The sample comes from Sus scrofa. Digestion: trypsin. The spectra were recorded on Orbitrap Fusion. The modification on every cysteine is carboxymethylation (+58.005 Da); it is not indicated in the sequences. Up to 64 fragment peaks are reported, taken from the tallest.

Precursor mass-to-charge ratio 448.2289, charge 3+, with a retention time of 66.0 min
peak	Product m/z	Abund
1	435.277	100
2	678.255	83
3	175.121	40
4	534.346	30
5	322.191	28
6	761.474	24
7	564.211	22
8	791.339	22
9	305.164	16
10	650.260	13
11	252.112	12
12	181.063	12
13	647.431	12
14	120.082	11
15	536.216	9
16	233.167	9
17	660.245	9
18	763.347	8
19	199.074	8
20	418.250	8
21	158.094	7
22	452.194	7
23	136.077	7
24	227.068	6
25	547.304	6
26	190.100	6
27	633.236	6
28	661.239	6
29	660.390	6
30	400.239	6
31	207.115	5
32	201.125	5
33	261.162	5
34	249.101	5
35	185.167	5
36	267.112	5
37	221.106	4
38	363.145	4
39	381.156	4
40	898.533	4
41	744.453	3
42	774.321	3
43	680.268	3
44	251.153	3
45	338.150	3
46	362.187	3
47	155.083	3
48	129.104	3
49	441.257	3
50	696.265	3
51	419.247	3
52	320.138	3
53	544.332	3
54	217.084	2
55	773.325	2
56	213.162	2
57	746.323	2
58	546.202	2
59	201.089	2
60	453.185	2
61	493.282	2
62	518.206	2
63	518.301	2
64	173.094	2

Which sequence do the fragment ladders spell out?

The precursor ion at m/z 448.2289 carries charge 3+, so its neutral mass is 1341.665 Da.

y fragments, read from the C-terminus, starting with one water and one proton (19.018):
y1 175.121: +156.103 = R
y2 322.191: +147.070 = F
y3 435.277: +113.086 = L/I
y4 534.346: +99.069 = V
y5 647.431: +113.085 = L/I
y6 761.474: +114.043 = N
y7 898.533: +137.059 = H
How far from the last y ion to MH+? 444.14 = an open gap

Result: [gap 444.14]HNLVLFR, incomplete where a mass is shown. Leu and Ile weigh the same, so both are written L.

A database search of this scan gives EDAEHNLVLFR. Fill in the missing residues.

- EDAE: calculated 444.149, observed 444.14
Peptide mass: 1341.668 Da (calculated).

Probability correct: 99%
Fragment ions: y1 = 175.121 | y2 = 322.191 | y3 = 435.277 | y4 = 534.346 | y5 = 647.431 | y6 = 761.474 | y7 = 898.533 | b6 = 696.265 | y1-NH3 = 158.094 | y2-NH3 = 305.164 | y3-NH3 = 418.250 | y6-NH3 = 744.453 | y7-NH3(2+) = 441.257 | b2-H2O = 227.068 | b5-H2O = 564.211 | b6-H2O = 678.255 | b7-H2O = 791.339 | a2 = 217.084 | internal AE-CO = 173.094 | internal LV-CO = 185.167 | internal AE = 201.089 | internal LV = 213.162 | internal LF-CO = 233.167 | internal EH-H2O = 249.101 | internal HN = 252.112 | internal LF = 261.162 | internal EH = 267.112 | internal AEH-H2O = 320.138 | internal AEH = 338.150 | internal EHN-H2O = 363.145 | internal EHN = 381.156 | internal AEHN = 452.194 | imm. F = 120.082